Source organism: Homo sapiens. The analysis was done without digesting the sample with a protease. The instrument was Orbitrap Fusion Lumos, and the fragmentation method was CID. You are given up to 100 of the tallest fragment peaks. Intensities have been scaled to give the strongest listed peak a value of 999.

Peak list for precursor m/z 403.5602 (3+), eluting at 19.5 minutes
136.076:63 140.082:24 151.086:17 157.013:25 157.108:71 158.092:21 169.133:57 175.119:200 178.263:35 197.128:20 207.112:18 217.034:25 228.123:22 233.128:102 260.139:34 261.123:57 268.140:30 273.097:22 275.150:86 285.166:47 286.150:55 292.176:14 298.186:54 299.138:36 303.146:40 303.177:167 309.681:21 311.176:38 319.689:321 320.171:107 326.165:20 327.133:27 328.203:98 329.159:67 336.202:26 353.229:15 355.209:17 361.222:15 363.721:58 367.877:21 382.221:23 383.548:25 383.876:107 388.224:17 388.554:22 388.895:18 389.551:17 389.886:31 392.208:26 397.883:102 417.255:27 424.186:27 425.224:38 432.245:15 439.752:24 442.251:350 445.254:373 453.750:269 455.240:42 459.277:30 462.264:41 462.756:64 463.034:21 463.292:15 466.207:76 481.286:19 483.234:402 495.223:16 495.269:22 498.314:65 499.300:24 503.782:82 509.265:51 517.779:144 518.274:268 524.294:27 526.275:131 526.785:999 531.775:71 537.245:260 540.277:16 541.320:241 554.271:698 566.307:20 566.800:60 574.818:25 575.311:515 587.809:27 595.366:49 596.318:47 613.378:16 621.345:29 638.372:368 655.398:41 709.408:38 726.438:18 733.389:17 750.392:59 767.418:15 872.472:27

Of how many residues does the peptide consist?
Number of residues: 9.

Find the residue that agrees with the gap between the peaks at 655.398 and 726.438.
Subtraction gives 71.040, which matches the residue mass of alanine (A) (71.037).

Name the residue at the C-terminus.
Residue: arginine (R).

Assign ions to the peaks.
- 175.119: y1 +R
- 303.177: y2 +Q
- 459.277: y3 +R
- 655.398: y5 +PV
- 328.203: y5²⁺
- 726.438: y6 +A
- 363.721: y6²⁺
- 445.254: y7²⁺ +Y
- 526.785: y8²⁺ +Y
- 320.171: b2 +RY
- 483.234: b3 +Y
- 554.271: b4 +A
- 326.165: b5²⁺ +P
- 750.392: b6 +V
- 453.750: b7²⁺ +R
- 517.779: b8²⁺ +Q
- 157.108: y1-H2O
- 158.092: y1-NH3
- 285.166: y2-H2O
- 286.150: y2-NH3
- 442.251: y3-NH3
- 541.320: y4-NH3
- 638.372: y5-NH3
- 319.689: y5-NH3²⁺
- 709.408: y6-NH3
- 355.209: y6-NH3²⁺
- 872.472: y7-NH3
- 518.274: y8-NH3²⁺
- 303.146: b2-NH3
- 466.207: b3-NH3
- 537.245: b4-NH3
- 509.265: b8-NH3²⁺
- 292.176: a2
- 455.240: a3
- 526.275: a4
- 397.883: parent-NH3³⁺
- 169.133: internal PV-CO
- 197.128: internal PV
- 299.138: internal YY-CO
- 327.133: internal YY
- 353.229: internal PVR
- 481.286: internal PVRQ
- 495.223: internal YYAP
- 136.076: imm(Y)

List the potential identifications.
RYYAPVRQR
How sure: almost certain, 99%

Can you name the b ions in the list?
b2, b3, b4, b5, b6, b7 and b8.

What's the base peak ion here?
The signal at m/z 526.785 is annotated y8²⁺: the last 8 residues (YYAPVRQR), charge 2+.

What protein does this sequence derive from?
Zinc finger MYM-type protein 3 (ZMYM3, Q14202), residues 1256 to 1264.

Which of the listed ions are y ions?
y1, y2, y3, y5, y6, y7 and y8.